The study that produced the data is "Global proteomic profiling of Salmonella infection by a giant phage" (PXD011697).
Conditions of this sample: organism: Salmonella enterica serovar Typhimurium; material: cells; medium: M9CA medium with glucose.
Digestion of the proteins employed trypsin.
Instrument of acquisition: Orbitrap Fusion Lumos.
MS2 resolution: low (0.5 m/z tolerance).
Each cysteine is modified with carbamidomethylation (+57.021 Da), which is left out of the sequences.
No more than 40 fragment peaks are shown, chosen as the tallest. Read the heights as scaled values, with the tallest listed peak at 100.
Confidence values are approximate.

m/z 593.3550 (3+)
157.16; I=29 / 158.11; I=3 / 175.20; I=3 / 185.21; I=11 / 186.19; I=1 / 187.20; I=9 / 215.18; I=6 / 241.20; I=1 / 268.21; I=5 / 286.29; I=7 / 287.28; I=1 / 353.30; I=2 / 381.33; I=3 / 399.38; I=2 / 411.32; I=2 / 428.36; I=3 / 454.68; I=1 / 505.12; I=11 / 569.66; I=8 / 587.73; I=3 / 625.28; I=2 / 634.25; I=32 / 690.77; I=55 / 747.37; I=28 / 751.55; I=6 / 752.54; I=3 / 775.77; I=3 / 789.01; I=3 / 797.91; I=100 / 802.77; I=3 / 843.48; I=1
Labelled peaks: [(175.20, "y1"), (428.36, "y4"), (751.55, "y7"), (505.12, "y9 2+"), (569.66, "y10 2+"), (634.25, "y11 2+"), (690.77, "y12 2+"), (747.37, "y13 2+"), (797.91, "y14 2+"), (185.21, "b2"), (286.29, "b3"), (399.38, "b4"), (802.77, "b15 2+"), (411.32, "y4-NH3"), (268.21, "b3-H2O"), (381.33, "b4-H2O"), (157.16, "a2 or y1-H2O"), (587.73, "p-H2O 3+")]
Match: AITLIEETRPLLPGVR [confident]
Modifications: none | Calculated mass: 1777.0462 Da | Matched intensity: 89% | Bonds covered: 9 of 15 | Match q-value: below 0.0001 | Neutral mass: 1777.043 Da | Stretches of unproven order: A1-I2, T8-R9, P10-L12, P13-V15